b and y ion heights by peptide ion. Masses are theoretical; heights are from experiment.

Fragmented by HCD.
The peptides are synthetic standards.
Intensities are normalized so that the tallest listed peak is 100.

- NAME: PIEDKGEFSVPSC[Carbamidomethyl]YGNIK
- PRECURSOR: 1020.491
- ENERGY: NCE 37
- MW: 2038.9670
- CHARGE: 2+
147.113: 15 (y1)
211.144: 43 (b2)
260.197: 14 (y2)
340.187: 26 (b3)
374.240: 9 (y3)
431.261: 27 (y4)
455.214: 28 (b4)
583.309: 14 (b5)
594.325: 24 (y5)
640.330: 10 (b6)
754.355: 6 (y6)
769.373: 13 (b7)
841.387: 12 (y7)
916.441: 11 (b8)
938.440: 100 (y8)
1037.508: 5 (y9)
1102.542: 5 (b10)
1124.541: 10 (y10)
1271.609: 5 (y11)
1457.673: 4 (y13)
//

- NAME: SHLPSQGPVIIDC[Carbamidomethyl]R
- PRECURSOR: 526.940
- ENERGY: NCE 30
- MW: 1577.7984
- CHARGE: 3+
175.119: 4 (y1)
225.098: 18 (b2)
282.134: 2 (y4(2+))
335.150: 64 (y2)
338.182: 40 (b3)
338.676: 3 (y5(2+))
354.177: 8 (b7(2+))
402.704: 14 (b8(2+))
436.737: 14 (y7(2+))
450.177: 41 (y3)
452.238: 6 (b9(2+))
465.247: 2 (y8(2+))
522.267: 5 (b5)
563.261: 80 (y4)
621.319: 1 (y11(2+))
650.326: 12 (b6)
676.345: 100 (y5)
707.347: 62 (b7)
775.413: 30 (y6)
872.466: 17 (y7)
903.468: 32 (b9)
929.487: 11 (y8)
1016.552: 6 (b10)
//

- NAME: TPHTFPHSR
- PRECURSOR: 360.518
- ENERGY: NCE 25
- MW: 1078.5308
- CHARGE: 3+
175.119: 11 (y1)
199.108: 29 (b2)
200.109: 11 (y3(2+))
248.635: 79 (y4(2+))
262.151: 82 (y2)
322.169: 11 (y5(2+))
336.167: 7 (b3)
372.693: 25 (y6(2+))
399.210: 64 (y3)
441.222: 100 (y7(2+))
489.749: 11 (y8(2+))
496.263: 96 (y4)
584.283: 7 (b5)
643.331: 36 (y5)
744.379: 46 (y6)
//

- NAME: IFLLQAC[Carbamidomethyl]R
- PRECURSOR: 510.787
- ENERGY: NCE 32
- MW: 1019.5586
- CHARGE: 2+
175.119: 7 (y1)
261.160: 64 (b2)
324.168: 2 (y5(2+))
335.150: 4 (y2)
374.244: 14 (b3)
406.187: 16 (y3)
534.245: 47 (y4)
647.329: 67 (y5)
760.413: 100 (y6)
907.482: 30 (y7)
//

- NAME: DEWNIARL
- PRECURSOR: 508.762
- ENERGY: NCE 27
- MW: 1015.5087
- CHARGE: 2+
132.102: 2 (y1)
245.077: 44 (b2)
288.203: 13 (y2)
359.240: 61 (y3)
386.727: 32 (y6(2+))
431.156: 13 (b3)
443.214: 4 (b7(2+))
472.324: 41 (y4)
545.199: 14 (b4)
586.367: 100 (y5)
658.283: 7 (b5)
772.446: 86 (y6)
885.421: 2 (b7)
//

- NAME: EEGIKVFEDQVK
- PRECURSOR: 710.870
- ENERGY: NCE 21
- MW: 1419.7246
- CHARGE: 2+
147.113: 27 (y1)
246.181: 17 (y2)
259.092: 10 (b2)
316.114: 20 (b3)
374.240: 45 (y3)
383.193: 19 (y6(2+))
429.198: 36 (b4)
489.267: 32 (y4)
496.774: 6 (y8(2+))
557.293: 5 (b5)
581.827: 100 (y10(2+))
588.283: 13 (b10(2+))
618.309: 11 (y5)
637.817: 6 (b11(2+))
646.348: 82 (y11(2+))
656.361: 33 (b6)
765.378: 62 (y6)
803.430: 9 (b7)
864.446: 66 (y7)
932.472: 23 (b8)
992.541: 73 (y8)
1047.499: 38 (b9)
1162.647: 3 (y10)
1175.558: 19 (b10)
1274.626: 33 (b11)
//

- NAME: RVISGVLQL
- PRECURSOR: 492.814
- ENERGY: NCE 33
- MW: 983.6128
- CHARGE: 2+
132.102: 8 (y1)
260.160: 7 (y2)
306.695: 2 (b6(2+))
369.261: 2 (b3)
373.245: 1 (y3)
456.293: 1 (b4)
513.314: 20 (b5)
612.383: 100 (b6)
725.467: 49 (b7)
853.525: 13 (b8)
//

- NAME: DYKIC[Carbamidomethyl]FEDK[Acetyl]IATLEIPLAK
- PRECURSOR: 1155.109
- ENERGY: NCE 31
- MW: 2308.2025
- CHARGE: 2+
147.113: 2 (y1)
218.150: 21 (y2)
279.098: 2 (b2)
331.234: 3 (y3)
407.193: 6 (b3)
428.287: 100 (y4)
520.277: 24 (b4)
541.371: 13 (y5)
621.279: 3 (b9(2+))
670.413: 3 (y6)
677.821: 2 (b10(2+))
680.307: 9 (b5)
783.497: 7 (y7)
827.376: 3 (b6)
884.545: 6 (y8)
955.582: 11 (y9)
956.418: 3 (b7)
1016.063: 2 (y17(2+))
1068.666: 3 (y10)
1071.445: 3 (b8)
1241.551: 7 (b9)
1353.799: 2 (y12)
1354.635: 7 (b10)
1482.841: 2 (y13)
1629.910: 3 (y14)
1789.940: 3 (y15)
1903.025: 3 (y16)
//

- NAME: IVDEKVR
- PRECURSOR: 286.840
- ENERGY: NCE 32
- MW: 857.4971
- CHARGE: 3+
175.119: 60 (y1)
213.160: 5 (b2)
274.187: 58 (y2)
323.680: 10 (y5(2+))
402.282: 54 (y3)
531.325: 63 (y4)
646.352: 100 (y5)
//

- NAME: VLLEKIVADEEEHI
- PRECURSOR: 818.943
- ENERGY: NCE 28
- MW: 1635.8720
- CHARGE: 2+
213.160: 68 (b2)
269.161: 61 (y2)
326.244: 30 (b3)
398.203: 24 (y3)
455.286: 34 (b4)
527.246: 12 (y4)
583.381: 33 (b5)
591.804: 27 (y10(2+))
656.289: 36 (y5)
696.465: 69 (b6)
712.867: 76 (y12(2+))
753.396: 96 (b13(2+))
769.409: 32 (y13(2+))
771.316: 31 (y6)
795.534: 47 (b7)
842.353: 69 (y7)
866.571: 17 (b8)
941.421: 100 (y8)
981.598: 17 (b9)
1054.505: 91 (y9)
1110.641: 7 (b10)
1182.600: 44 (y10)
1239.683: 10 (b11)
1311.643: 25 (y11)
1368.726: 35 (b12)
1424.727: 14 (y12)
//

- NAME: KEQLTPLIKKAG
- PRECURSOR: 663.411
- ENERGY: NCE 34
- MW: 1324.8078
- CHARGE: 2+
258.145: 23 (b2)
275.171: 100 (y3)
363.747: 5 (y7(2+))
386.203: 18 (b3)
403.266: 50 (y4)
499.287: 18 (b4)
516.350: 10 (y5)
526.329: 8 (b9(2+))
534.842: 5 (y10(2+))
590.377: 38 (b10(2+))
599.364: 3 (y11(2+))
600.335: 38 (b5)
625.895: 47 (b11(2+))
726.487: 43 (y7)
810.472: 33 (b7)
827.535: 20 (y8)
923.556: 50 (b8)
940.619: 15 (y9)
1051.651: 33 (b9)
1068.678: 12 (y10)
1197.720: 15 (y11)
//

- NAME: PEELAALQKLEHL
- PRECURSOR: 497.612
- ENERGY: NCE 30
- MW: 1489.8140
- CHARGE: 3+
132.102: 57 (y1)
227.103: 71 (b2)
269.161: 67 (y2)
320.195: 8 (y5(2+))
356.145: 57 (b3)
384.224: 23 (y6(2+))
398.203: 22 (y3)
440.766: 16 (y7(2+))
469.229: 37 (b4)
476.285: 24 (y8(2+))
511.287: 43 (y4)
511.803: 35 (y9(2+))
540.266: 30 (b5)
547.316: 10 (b10(2+))
568.345: 29 (y10(2+))
611.304: 82 (b6)
611.838: 11 (b11(2+))
632.867: 49 (y11(2+))
639.382: 100 (y5)
680.367: 18 (b12(2+))
697.388: 56 (y12(2+))
724.388: 7 (b7)
767.441: 31 (y6)
880.525: 29 (y7)
951.562: 19 (y8)
1022.599: 25 (y9)
//

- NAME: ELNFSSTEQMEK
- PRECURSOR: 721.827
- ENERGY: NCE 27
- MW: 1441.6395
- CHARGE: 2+
147.113: 12 (y1)
243.134: 20 (b2)
276.155: 9 (y2)
357.177: 20 (b3)
407.196: 10 (y3)
504.245: 8 (b4)
535.254: 9 (y4)
664.297: 6 (y5)
765.345: 16 (y6)
852.377: 42 (y7)
939.409: 100 (y8)
1086.477: 32 (y9)
1200.520: 34 (y10)
1296.541: 7 (b11)
//